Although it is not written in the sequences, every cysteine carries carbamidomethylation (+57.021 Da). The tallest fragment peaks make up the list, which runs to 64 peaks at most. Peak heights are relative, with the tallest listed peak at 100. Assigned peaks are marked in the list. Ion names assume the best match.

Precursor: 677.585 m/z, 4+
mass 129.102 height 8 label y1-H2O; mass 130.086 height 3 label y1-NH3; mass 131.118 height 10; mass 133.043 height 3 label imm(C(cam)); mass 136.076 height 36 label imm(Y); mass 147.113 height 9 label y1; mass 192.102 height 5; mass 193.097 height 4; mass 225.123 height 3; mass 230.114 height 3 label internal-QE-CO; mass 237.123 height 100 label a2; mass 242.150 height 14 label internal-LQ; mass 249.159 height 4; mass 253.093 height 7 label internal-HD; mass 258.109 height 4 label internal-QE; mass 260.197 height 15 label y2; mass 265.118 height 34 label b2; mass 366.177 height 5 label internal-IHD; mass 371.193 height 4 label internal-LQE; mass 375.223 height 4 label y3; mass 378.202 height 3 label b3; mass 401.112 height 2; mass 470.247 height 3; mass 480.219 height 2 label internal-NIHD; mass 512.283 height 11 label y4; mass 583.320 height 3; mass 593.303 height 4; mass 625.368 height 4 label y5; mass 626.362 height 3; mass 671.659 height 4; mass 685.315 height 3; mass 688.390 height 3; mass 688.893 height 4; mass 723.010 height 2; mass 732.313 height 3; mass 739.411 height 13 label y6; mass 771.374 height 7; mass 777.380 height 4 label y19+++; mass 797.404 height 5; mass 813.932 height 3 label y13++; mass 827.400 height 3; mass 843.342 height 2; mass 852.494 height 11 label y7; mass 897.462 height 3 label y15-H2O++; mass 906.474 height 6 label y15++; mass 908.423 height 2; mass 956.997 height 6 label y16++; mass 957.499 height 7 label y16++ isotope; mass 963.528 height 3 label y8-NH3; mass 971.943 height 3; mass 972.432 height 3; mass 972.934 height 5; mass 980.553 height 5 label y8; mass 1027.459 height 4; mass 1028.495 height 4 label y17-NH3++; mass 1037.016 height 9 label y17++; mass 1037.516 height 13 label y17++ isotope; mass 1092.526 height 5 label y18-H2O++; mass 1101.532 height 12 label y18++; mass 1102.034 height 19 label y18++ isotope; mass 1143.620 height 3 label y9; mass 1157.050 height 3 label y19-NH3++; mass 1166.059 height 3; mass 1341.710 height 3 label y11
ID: TYLQECTGQREPTYQLNIHDIK (secure)
Modified residues: only the fixed ones
Molecular formula: C117H183N33O39S
Explained intensity: 80%
Backbone bonds with an ion: 17 of 21
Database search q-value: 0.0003
Precursor neutral mass: 2706.311 Da

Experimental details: Protease for the digest: trypsin. MS instrument: Orbitrap Exploris 480 | fragmentation: HCD.